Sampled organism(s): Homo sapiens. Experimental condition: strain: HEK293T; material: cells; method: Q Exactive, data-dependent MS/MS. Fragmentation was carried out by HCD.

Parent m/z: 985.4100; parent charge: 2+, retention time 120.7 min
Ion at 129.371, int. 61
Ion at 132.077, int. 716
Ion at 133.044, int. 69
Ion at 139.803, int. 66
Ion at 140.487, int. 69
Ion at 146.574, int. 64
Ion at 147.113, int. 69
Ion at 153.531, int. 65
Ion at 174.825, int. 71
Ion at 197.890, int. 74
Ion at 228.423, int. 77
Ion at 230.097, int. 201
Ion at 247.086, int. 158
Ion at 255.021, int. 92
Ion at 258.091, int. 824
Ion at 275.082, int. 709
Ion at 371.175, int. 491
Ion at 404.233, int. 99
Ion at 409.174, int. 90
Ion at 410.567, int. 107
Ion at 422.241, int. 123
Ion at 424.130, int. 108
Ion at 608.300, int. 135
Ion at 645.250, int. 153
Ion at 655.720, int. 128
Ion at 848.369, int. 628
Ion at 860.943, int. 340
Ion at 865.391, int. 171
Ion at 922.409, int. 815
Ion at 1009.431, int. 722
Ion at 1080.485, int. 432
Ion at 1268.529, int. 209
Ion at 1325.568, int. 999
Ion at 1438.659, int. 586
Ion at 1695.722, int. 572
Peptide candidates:
1. NC(cam)PC(cam)LGGMASGPC(cam)GEQFK | 0.99
Modified residues: carbamidomethylation on C2, carbamidomethylation on C4 and carbamidomethylation on C13; Precursor error: +5.3 ppm; Matched intensity: 79%; Bond coverage: 11 of 17; Protein match: Mitochondrial intermembrane space import and assembly protein 40 (CHCHD4, Q8N4Q1); Location: 52-69; Species: Homo sapiens; Precursor neutral mass: 1968.805 Da
Assigned peaks:
y1+ 147.11
y3+ 422.24
y5+ 608.30
y7+ 865.39
y8+ 922.41
y9+ 1009.43
y10+ 1080.49
y12+ 1268.53
y13+ 1325.57
y14+ 1438.66
y16+ 1695.72
y16++ 848.37
b2+ 275.08
b5+ 645.25
y3-H2O+ 404.23
a2+ 247.09
internal C(cam)P-CO 230.10
internal C(cam)P 258.09
internal PC(cam)L 371.18
imm C(cam) 133.04